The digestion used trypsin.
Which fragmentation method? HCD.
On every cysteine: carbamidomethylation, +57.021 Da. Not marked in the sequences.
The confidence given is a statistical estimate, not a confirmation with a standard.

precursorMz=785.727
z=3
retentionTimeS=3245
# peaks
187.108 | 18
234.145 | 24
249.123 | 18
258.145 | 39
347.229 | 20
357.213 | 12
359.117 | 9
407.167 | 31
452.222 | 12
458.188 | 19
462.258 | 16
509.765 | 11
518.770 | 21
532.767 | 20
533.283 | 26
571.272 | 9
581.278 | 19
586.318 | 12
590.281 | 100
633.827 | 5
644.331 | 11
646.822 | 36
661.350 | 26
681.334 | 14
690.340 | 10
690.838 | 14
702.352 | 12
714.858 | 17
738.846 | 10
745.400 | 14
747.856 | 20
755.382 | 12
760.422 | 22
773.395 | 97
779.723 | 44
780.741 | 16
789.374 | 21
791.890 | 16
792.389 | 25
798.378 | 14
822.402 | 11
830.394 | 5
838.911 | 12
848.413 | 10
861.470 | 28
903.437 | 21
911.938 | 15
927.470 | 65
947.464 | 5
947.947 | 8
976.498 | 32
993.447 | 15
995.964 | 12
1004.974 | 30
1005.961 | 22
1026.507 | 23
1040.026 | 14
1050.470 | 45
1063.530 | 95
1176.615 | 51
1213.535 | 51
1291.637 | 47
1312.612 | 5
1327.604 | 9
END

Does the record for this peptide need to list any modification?
Nope.

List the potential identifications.
#1 EFPRTAAPGHDLSDTVQADLSK: confident

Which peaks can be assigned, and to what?
234.145 [y2] | 249.123 [a2] | 258.145 [y5-18^2+] | 347.229 [y3] | 407.167 [PGHD internal] | 462.258 [y4] | 532.767 [b10^2+] | 581.278 [b11-18^2+] | 590.281 [b11^2+] | 644.331 [y6-17] | 646.822 [b12^2+] | 661.350 [y6] | 681.334 [b13-18^2+] | 690.340 [b13^2+] | 690.838 [b13^2+ M+1] | 702.352 [b6] | 714.858 [y13^2+] | 738.846 [b14-18^2+] | 745.400 [a7] | 747.856 [b14^2+] | 755.382 [b7-18] | 760.422 [y7] | 773.395 [b7] | 779.723 [prec-18^3+] | 789.374 [b15-18^2+] | 791.890 [y15^2+] | 792.389 [y15^2+ M+1] | 798.378 [b15^2+] | 838.911 [b16-18^2+] | 861.470 [y8] | 903.437 [b17-17^2+] | 911.938 [b17^2+] | 927.470 [b9] | 947.464 [b18^2+] | 976.498 [y9] | 995.964 [b19-18^2+] | 1004.974 [b19^2+] | 1040.026 [y20^2+] | 1063.530 [y10] | 1176.615 [y11] | 1291.637 [y12]

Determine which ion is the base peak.
m/z 590.281: b11^2+, the first 11 residues (EFPRTAAPGHD), charge 2+.

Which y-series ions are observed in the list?
y2, y3, y4, y6, y7, y8, y9, y10, y11, y12, y13, y15 and y20.

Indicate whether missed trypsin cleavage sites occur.
Yes, 1: after R4.